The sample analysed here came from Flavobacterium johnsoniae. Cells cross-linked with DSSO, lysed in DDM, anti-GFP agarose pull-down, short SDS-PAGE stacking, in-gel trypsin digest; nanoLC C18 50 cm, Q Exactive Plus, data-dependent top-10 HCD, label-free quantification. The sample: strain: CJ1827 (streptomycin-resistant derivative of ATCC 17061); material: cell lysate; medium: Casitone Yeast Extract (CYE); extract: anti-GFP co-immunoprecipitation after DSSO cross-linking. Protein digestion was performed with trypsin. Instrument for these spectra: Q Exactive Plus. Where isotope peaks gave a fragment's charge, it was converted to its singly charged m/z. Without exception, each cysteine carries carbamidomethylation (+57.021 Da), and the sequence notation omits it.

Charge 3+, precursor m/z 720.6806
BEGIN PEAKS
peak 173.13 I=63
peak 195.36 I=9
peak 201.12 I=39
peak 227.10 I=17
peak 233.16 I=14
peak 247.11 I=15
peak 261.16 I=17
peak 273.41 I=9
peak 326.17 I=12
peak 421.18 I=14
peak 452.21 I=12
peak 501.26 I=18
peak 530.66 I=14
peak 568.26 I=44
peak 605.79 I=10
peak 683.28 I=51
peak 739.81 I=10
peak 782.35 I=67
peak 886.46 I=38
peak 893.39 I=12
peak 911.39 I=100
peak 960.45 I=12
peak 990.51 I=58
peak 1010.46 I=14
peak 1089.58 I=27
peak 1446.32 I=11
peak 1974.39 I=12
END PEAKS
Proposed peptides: {"SINAKESGVYTVEVDFGGCK": "90%"}
Modifications: only the fixed ones
Monoisotopic mass: 2159.0205 Da
Explained intensity: 62%
Labelled peaks: {"a2": 173.13, "b2": 201.12, "y4": 421.18, "y5": 568.26, "y6": 683.28, "y7": 782.35, "b9": 886.46, "y8-H2O": 893.39, "y8": 911.39, "y9": 1010.46}